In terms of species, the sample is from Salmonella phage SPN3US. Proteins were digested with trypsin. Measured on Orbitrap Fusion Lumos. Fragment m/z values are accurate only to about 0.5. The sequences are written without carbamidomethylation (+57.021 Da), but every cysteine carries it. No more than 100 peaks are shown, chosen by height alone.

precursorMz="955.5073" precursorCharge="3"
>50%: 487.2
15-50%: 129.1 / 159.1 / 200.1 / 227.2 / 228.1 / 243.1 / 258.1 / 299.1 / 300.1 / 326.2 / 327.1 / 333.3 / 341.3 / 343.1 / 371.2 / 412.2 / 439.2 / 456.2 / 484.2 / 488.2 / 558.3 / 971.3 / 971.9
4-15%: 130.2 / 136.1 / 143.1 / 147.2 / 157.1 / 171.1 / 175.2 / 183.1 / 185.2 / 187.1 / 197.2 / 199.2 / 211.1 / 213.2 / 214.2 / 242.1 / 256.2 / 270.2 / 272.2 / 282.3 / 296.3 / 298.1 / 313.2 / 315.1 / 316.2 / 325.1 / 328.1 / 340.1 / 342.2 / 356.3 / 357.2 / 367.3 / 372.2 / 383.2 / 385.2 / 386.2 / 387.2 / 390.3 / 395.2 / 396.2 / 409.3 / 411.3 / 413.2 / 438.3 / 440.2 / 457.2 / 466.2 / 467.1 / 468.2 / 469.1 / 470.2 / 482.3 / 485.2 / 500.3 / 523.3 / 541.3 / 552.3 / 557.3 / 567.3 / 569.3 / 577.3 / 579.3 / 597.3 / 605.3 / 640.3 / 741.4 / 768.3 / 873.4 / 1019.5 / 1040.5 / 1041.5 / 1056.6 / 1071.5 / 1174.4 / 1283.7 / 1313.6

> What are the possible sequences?
AGELLLGVGIPLEQHYGLMSEVAPGWK
P(correct): 0.99

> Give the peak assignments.
129.1 -> b2+ or y1-H2O+; 136.1 -> imm. Y; 147.2 -> y1+; 159.1 -> imm. W; 258.1 -> b3+; 315.1 -> y2-H2O+; 333.3 -> y2+; 343.1 -> a4+; 371.2 -> b4+; 390.3 -> y3+; 456.2 -> a5+; 466.2 -> b5-H2O+; 484.2 -> b5+; 485.2 -> b5+ iso1; 487.2 -> y4+; 488.2 -> y4+ iso1; 541.3 -> y5-NH3+; 558.3 -> y5+; 567.3 -> b12++; 579.3 -> b6-H2O+; 597.3 -> b6+; 640.3 -> y6-NH3+; 768.3 -> y7-H2O+; 873.4 -> y8+; 971.9 -> y17++; 1040.5 -> b20++; 1056.6 -> y19++; 1174.4 -> y11+

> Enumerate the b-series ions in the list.
b3, b4, b5, b6, b12 and b20.

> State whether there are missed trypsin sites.
Zero missed sites.

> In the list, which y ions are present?
y1, y2, y3, y4, y5, y8, y11, y17 and y19.